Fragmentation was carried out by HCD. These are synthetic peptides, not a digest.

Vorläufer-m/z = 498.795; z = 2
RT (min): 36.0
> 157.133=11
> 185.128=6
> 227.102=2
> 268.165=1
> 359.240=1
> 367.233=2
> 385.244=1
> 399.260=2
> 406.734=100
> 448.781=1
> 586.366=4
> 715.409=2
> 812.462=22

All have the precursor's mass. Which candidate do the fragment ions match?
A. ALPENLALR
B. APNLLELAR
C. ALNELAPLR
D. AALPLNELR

Answer: A (ALPENLALR). How many b and y ions does each candidate match? 6 for A, 1 for B, 3 for C and 0 for D.

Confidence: very strong
Marked peaks: 157.133 = a2, 185.128 = b2, 227.102 = internal-PE, 359.240 = y3, 406.734 = y7 2+, 586.366 = y5, 715.409 = y6, 812.462 = y7